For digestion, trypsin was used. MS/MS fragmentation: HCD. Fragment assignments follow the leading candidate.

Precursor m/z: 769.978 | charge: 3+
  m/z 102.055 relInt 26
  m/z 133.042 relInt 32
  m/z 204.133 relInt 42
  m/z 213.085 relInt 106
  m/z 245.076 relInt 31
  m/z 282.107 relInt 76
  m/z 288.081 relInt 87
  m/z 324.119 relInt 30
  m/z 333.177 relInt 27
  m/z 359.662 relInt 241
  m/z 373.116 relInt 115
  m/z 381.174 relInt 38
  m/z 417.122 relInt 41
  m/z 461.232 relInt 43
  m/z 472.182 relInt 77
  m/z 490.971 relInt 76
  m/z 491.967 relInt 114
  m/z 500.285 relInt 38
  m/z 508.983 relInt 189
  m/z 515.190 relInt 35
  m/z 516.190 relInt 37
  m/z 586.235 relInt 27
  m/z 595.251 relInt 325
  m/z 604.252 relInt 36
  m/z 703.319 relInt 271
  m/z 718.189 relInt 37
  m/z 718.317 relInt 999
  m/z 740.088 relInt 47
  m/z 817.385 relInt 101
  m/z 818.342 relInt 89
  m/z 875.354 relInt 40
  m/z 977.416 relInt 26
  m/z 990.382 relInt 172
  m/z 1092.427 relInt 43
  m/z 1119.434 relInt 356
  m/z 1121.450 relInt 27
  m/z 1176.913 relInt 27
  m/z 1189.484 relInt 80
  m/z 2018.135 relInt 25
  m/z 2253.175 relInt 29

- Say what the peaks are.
  204.133 is y2, 333.177 is y3, 461.232 is y4, 718.317 is y6, 359.662 is y6^2+, 817.385 is y7, 977.416 is y8, 1092.427 is y9, 1189.484 is y10, 595.251 is y10^2+, 604.252 is b5, 703.319 is b6, 818.342 is b7, 875.354 is b8, 990.382 is b9, 1119.434 is b10, 586.235 is b5-H2O, 213.085 is internal-PD, 245.076 is internal-DE, 288.081 is internal-N(+0.98)GD, 373.116 is internal-PDC(+57.02), 417.122 is internal-N(+0.98)GDE, 472.182 is internal-PDC(+57.02)V, 515.190 is internal-PC(+57.02)QE, 102.055 is imm. E, 133.042 is imm. C(cam)

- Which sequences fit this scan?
  #1 ARDC(+57.02)TVN(+0.98)GDEPDC(+57.02)VPC(+57.02)QEGK, probability 99%

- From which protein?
  Tumor necrosis factor receptor superfamily member 6 (FAS, P25445), residues 70 to 89.

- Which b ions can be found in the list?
  b5, b6, b7, b8, b9 and b10.

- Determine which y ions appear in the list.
  y2, y3, y4, y6, y7, y8, y9 and y10.

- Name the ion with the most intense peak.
  You are looking at y6 at m/z 718.317, which corresponds to the last 6 residues (PCQEGK), charge 1+.